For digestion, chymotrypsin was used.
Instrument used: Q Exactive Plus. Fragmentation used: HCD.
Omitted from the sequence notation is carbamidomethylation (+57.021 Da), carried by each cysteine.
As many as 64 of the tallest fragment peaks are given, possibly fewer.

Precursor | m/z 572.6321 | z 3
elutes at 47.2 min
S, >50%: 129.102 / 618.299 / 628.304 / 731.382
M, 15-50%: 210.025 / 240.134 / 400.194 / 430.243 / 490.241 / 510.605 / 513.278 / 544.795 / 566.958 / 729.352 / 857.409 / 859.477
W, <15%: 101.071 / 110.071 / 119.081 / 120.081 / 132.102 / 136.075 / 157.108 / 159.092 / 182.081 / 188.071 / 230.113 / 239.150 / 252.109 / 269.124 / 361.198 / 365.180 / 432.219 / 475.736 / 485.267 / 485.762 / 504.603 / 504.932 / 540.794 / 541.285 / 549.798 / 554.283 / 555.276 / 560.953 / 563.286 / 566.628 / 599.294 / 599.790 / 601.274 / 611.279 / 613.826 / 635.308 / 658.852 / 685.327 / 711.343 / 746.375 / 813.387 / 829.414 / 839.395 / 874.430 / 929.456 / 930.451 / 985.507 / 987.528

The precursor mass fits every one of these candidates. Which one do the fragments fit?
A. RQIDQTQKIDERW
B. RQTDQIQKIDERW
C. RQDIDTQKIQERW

(C)
Ion matches (b and y): 4 for A, 3 for B and 18 for C.

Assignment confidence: very high, 99%
Assignments: immonium Q at 101.071, immonium W at 159.092, internal TQ at 230.113, y2 at 361.198, b6++ at 365.180, b3 at 400.194, y6++ at 430.243, y7-H2O++ at 485.267, y7-NH3++ at 485.762, y3 at 490.241, b4 at 513.278, b9-H2O++ at 540.794, b9-NH3++ at 541.285, y8++ at 544.795, b9++ at 549.798, prec-H2O+++ at 566.628, prec-NH3+++ at 566.958, y4-NH3 at 601.274, b5-NH3 at 611.279, b10++ at 613.826, y4 at 618.299, b5 at 628.304, y10++ at 658.852, b6-H2O at 711.343, b6 at 729.352, y5 at 731.382, a7 at 829.414, b7-H2O at 839.395, b7 at 857.409, y6 at 859.477, b8 at 985.507, y7 at 987.528